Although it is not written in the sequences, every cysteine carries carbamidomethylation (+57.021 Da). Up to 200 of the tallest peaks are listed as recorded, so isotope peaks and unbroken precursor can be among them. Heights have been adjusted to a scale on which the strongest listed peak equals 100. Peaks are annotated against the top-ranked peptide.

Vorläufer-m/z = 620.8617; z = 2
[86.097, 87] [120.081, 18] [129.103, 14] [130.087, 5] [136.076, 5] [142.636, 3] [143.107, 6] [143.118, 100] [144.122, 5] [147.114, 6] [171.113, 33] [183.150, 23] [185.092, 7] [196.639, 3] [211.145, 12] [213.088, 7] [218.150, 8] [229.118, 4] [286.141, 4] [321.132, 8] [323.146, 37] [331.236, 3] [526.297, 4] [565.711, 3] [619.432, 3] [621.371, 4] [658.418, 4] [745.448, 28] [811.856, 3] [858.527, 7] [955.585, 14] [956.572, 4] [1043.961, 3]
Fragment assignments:
- y1 +K, 147.114
- y2 +A, 218.150
- y3 +L, 331.236
- y6 +LDV, 658.418
- y7 +S, 745.448
- y8 +L, 858.527
- y9 +P, 955.585
- b2 +GI, 171.113
- b3 +D, 286.141
- y1-H2O, 129.103
- y1-NH3, 130.087
- a2, 143.118
- int(PL-CO), 183.150
- int(DP-CO), 185.092
- int(PL), 211.145
- int(DP), 213.088
- int(ID), 229.118
- imm. L/I, 86.097
- a2 iso1, 144.122
Putative peptide: GIDPLSLDVLAK
Confidence in the match: 99%
Modifications: none | Chemical formula: C56H97N13O18 | Calculated monoisotopic mass: 1239.7075 Da | Intensity explained: 78% | Backbone bonds with an ion: 8 of 11 | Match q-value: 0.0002 | Protein's organism: Sordaria macrospora | Order not shown by the fragments: G1-I2, L7-V9

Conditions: organism=Sordaria macrospora. Proximity labeling (BioID) with a smaller miniTurboID biotin ligase was tested in the filamentous fungus Sordaria macrospora, using the STRIPAK interactor SCI1 as bait. Strains expressing SCI1-TurboID, SCI1-miniTurboID (complementing a sci1 deletion) or free TurboID (control) were grown in three biological replicates, and biotinylated proteins were enriched and identified by label-free LC-MS. Conditions of this sample: material: mycelium, biotin affinity-enriched proteins; medium: Biomalt maize medium. The protease used was trypsin. MS used: Q Exactive HF. The software merged each recognised isotope cluster into one peak at charge 1.